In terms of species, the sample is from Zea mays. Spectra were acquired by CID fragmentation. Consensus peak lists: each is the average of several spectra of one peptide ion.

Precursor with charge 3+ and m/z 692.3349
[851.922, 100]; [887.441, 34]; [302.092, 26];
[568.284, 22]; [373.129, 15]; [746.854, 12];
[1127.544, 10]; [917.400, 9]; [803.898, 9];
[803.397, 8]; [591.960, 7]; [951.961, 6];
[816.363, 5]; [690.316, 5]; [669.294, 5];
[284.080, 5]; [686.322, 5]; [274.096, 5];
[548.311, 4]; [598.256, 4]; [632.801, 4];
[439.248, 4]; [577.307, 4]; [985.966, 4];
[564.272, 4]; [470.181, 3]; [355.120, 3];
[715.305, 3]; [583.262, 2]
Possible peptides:
1. DGEAPILDHPITFAEMYR [high, 99%]
Chemical formula: C93H139N23O29S
Share of listed intensity explained: 89%
Labelled peaks: 274.096 a3 | 284.080 b3-H2O | 302.092 b3 | 355.120 b4-H2O | 373.129 b4 | 439.248 int(PILD) | 470.181 b5 | 564.272 y9++ | 583.262 b6 | 591.960 y15+++ | 598.256 y4 | 632.801 y10++ | 669.294 y5 | 686.322 parent-H2O+++ | 690.316 y11++ | 746.854 y12++ | 803.397 y13++ | 803.898 y13++ isotope | 816.363 y6 | 851.922 y14++ | 887.441 y15++ | 917.400 y7 | 951.961 y16++ | 1127.544 y9